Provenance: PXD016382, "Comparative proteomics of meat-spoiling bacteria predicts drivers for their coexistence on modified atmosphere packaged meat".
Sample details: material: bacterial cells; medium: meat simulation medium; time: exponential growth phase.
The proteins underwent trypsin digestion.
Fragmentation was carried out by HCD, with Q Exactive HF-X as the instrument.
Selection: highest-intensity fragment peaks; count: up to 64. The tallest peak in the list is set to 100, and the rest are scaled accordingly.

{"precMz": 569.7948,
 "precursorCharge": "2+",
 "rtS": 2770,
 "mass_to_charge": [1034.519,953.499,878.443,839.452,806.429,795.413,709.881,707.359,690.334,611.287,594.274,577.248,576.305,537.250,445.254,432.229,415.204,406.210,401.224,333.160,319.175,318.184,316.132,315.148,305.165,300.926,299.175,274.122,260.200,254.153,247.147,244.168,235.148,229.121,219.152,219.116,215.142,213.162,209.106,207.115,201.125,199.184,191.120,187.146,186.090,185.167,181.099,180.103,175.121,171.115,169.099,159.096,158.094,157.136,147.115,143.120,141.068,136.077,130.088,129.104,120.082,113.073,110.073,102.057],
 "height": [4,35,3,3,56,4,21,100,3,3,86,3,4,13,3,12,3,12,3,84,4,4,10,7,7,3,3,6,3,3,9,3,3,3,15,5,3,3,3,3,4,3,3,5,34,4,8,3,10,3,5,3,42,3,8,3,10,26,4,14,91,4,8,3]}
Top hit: NAFVLGMSSGR
P(correct): 0.99
Close rivals: -
Modified residues: none; Theoretical neutral mass: 1137.5601 Da; Error: +13.1 ppm; Explained intensity: 78%; Measured neutral mass: 1137.575 Da; Residues whose order the peaks leave open: N1-A2, S9-G10
Peak annotations: immonium F at 120.08; internal LG-CO at 143.12; a2 at 158.09; a2 isotope at 159.10; internal LG at 171.12; y1 at 175.12; internal VL-CO at 185.17; b2 at 186.09; internal AF-CO at 191.12; internal VL at 213.16; internal AF at 219.12; internal FV-CO at 219.15; internal FV at 247.15; a3 at 305.17; b3-H2O at 315.15; b3-NH3 at 316.13; internal AFV at 318.18; y3 at 319.18; b3 at 333.16; internal VLGM at 401.22; y4 at 406.21; b4-NH3 at 415.20; b4 at 432.23; y5 at 537.25; y6-NH3 at 577.25; y6 at 594.27; y7-NH3 at 690.33; y7 at 707.36; y8 at 806.43; y9 at 953.50